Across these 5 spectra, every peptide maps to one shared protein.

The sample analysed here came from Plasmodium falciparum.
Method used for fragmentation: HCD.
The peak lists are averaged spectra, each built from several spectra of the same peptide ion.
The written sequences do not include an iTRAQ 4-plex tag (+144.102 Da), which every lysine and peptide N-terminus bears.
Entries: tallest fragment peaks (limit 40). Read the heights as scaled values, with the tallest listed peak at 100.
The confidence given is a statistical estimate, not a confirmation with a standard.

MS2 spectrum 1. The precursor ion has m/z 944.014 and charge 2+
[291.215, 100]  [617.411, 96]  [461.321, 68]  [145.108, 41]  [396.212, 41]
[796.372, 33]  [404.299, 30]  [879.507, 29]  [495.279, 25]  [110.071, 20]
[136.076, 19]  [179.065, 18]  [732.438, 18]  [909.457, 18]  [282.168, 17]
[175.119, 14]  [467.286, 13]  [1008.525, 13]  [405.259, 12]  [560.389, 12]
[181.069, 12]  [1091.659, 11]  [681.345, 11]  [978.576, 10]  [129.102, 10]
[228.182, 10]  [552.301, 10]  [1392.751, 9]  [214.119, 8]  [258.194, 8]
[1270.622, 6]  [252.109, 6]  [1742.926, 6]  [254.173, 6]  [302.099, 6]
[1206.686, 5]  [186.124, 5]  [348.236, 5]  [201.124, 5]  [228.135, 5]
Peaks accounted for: H immonium at 110.071 | tag ion at 145.108 | internal-NV-CO at 186.124 | internal-NV at 214.119 | a1 at 254.173 | b1 at 282.168 | y1 at 291.215 | internal-GED at 302.099 | b2 at 396.212 | y2 at 404.299 | y3 at 461.321 | a3 at 467.286 | b3 at 495.279 | b4 at 552.301 | y4 at 560.389 | y5 at 617.411 | b5 at 681.345 | y6 at 732.438 | b6 at 796.372 | y7 at 879.507 | b7 at 909.457 | y8 at 978.576 | b8 at 1008.525 | y9 at 1091.659 | y10 at 1206.686 | b10 at 1270.622 | y12 at 1392.751
Suggested sequence: HNVGEDLVFDGVGLK
ID confidence: very high

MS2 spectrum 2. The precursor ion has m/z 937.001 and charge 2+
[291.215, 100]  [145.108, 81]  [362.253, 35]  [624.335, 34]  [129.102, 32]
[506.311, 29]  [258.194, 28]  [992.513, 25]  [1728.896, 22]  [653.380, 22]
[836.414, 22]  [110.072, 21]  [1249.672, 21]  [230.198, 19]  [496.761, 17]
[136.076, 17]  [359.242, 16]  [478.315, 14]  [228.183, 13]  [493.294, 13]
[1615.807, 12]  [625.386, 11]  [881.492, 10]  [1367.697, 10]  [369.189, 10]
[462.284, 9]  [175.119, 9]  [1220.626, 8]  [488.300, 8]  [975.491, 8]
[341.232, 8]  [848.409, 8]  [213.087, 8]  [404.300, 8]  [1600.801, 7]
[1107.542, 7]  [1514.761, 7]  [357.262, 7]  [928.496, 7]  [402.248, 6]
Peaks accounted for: tag ion at 145.108 | internal-PD at 213.087 | a1 at 230.198 | b1 at 258.194 | y1 at 291.215 | b2-H2O at 341.232 | b2 at 359.242 | y2 at 362.253 | internal-DRP at 369.189 | a3 at 478.315 | b3-H2O at 488.300 | y3 at 493.294 | y7++ at 496.761 | b3 at 506.311 | y4 at 624.335 | a4 at 625.386 | b4 at 653.380 | y6 at 836.414 | b6 at 881.492 | prec-NH3++ at 928.496 | y7-NH3 at 975.491 | y7 at 992.513 | y8 at 1107.542 | y9 at 1220.626 | b9 at 1249.672 | y10 at 1367.697 | y11 at 1514.761 | y12 at 1615.807
Suggested sequence: ITFFIDRPDMMAK
ID confidence: very high

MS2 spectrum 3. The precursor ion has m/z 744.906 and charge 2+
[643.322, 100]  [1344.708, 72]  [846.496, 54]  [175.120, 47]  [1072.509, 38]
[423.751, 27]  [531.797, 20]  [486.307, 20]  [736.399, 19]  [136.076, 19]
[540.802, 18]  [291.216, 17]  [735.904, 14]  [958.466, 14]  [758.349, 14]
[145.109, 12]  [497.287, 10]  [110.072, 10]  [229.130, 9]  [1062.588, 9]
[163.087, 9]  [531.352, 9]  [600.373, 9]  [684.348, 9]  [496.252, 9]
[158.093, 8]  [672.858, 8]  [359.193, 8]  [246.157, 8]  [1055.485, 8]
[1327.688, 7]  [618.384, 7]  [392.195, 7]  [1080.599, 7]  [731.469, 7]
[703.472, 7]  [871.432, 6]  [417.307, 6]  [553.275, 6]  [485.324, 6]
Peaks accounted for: Y immonium at 136.076 | tag ion at 145.109 | y1-NH3 at 158.093 | y1 at 175.120 | y2-NH3 at 229.130 | y2 at 246.157 | y3-NH3 at 392.195 | b1 at 417.307 | b5++ at 423.751 | y4 at 496.252 | b6++ at 497.287 | b2 at 531.352 | b7-H2O++ at 531.797 | b7++ at 540.802 | b3-H2O at 600.373 | b3 at 618.384 | y5 at 643.322 | a4 at 703.472 | b4 at 731.469 | prec-H2O++ at 735.904 | prec-NH3++ at 736.399 | y6 at 758.349 | b5 at 846.496 | y7 at 871.432 | y8 at 958.466 | y9-NH3 at 1055.485 | b7-H2O at 1062.588 | y9 at 1072.509 | b7 at 1080.599
Suggested sequence: KNSIDFSYAR
ID confidence: very high

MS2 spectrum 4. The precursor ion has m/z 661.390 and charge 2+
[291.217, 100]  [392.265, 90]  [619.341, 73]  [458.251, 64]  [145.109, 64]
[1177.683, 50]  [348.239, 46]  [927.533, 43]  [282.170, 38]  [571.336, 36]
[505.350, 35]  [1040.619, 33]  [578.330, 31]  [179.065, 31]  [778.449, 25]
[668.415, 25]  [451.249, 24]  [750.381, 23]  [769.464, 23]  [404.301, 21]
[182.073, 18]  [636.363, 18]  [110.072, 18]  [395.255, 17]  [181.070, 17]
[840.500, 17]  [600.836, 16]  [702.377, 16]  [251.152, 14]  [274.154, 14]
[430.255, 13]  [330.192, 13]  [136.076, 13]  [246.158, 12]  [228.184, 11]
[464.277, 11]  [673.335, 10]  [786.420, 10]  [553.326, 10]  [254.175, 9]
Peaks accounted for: H immonium at 110.072 | Y immonium at 136.076 | tag ion at 145.109 | a1 at 254.175 | b1 at 282.170 | y1 at 291.217 | y2 at 392.265 | b2 at 395.255 | y3 at 505.350 | b4 at 553.326 | b5-H2O at 636.363 | y4 at 668.415 | y5 at 769.464 | y6 at 840.500 | y7 at 927.533 | y8 at 1040.619
Suggested sequence: HLSATYITK
ID confidence: very high

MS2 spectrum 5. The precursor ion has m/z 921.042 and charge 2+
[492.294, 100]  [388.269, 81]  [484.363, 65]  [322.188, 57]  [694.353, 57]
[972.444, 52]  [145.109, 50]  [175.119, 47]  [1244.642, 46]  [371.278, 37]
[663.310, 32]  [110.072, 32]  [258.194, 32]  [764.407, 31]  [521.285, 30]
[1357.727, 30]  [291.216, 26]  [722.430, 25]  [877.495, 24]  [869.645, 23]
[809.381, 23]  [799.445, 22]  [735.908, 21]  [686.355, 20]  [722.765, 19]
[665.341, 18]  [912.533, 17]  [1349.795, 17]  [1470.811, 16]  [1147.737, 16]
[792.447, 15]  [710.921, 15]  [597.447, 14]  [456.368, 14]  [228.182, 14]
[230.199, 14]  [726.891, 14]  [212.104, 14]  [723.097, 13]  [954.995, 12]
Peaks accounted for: tag ion at 145.109 | y1 at 175.119 | a1 at 230.199 | b1 at 258.194 | b2 at 371.278 | a3 at 456.368 | b3 at 484.363 | y4 at 492.294 | b4 at 597.447 | y6 at 694.353 | b10++ at 710.921 | y11++ at 735.908 | y12++ at 792.447 | y7 at 809.381 | b5 at 869.645 | prec-NH3++ at 912.533 | y8 at 972.444 | b7 at 1147.737 | y9 at 1244.642 | b9 at 1349.795 | y10 at 1357.727 | y11 at 1470.811
Suggested sequence: ILLLKYDSDAFVR
ID confidence: very high

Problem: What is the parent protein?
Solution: Aminopeptidase N (M1AAP, O96935).

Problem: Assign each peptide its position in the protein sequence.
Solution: HNVGEDLVFDGVGLK (238-252), ITFFIDRPDMMAK (326-338), HLSATYITK (394-402), KNSIDFSYAR (480-489), ILLLKYDSDAFVR (752-764).

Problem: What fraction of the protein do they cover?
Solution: That is 60 of 1085 residues, so 6%.